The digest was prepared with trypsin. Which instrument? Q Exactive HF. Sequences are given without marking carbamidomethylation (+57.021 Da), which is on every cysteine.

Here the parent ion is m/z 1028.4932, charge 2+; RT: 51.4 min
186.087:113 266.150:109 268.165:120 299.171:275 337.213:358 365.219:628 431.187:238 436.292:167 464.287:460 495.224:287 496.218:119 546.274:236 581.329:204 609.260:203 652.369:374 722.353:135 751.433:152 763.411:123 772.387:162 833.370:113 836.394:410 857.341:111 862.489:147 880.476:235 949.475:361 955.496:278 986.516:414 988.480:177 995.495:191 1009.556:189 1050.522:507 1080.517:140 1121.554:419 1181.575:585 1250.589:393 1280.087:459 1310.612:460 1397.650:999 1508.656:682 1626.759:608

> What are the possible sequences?
QGLMTQSEWDEVASYALK (confidence 99%)

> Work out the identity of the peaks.
b_2 = 186.087; b_3 = 299.171; y_5 = 581.329; y_6 = 652.369; y_7 = 751.433; y_8 = 880.476; y_9 = 995.495; y_10 = 1181.575; y_11 = 1310.612; y_12 = 1397.650; y_14 = 1626.759